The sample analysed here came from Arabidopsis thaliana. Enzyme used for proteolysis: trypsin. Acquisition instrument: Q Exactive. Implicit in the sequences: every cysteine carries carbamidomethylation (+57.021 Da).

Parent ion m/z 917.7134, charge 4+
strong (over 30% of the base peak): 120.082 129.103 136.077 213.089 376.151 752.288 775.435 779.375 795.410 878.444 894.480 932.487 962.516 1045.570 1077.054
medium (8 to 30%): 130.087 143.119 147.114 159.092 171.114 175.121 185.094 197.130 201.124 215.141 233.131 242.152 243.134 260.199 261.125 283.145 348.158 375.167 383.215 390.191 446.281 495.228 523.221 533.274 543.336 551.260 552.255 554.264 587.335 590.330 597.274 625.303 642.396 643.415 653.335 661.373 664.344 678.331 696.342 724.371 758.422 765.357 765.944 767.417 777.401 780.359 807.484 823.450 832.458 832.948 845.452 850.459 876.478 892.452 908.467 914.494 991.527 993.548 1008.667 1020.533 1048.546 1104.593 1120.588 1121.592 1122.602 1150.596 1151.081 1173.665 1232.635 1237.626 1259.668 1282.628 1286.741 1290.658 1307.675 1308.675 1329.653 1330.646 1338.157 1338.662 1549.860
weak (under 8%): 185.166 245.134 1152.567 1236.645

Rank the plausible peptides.
VAASGFYVVVPDYFGGDPYNPSNQDRPIPVWIK
P(correct): 99%

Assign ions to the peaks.
mz,ion
147.114,y1
260.199,y2
446.281,y3
642.396,y5
1549.860,y13
775.435,y13^2
832.458,y14^2
962.516,y16^2
1048.546,y18^2
1077.054,y19^2
1150.596,y20^2
1338.157,y23^2
171.114,b2
242.152,b3
533.274,b6
696.342,b7
795.410,b8
894.480,b9
993.548,b10
129.103,y1-H2O
130.087,y1-NH3
823.450,y14-H2O^2
1329.653,y23-NH3^2
678.331,b7-H2O
777.401,b8-H2O
876.478,b9-H2O
143.119,a2
767.417,a8
185.094,int(PS)
197.130,int(VP)
213.089,int(PD)
233.131,int(PY-CO)
261.125,int(PY)
375.167,int(PYN)
376.151,int(PDY)
523.221,int(PDYF)
120.082,Imm-F
136.077,Imm-Y
159.092,Imm-W
1338.662,y23^2 M+1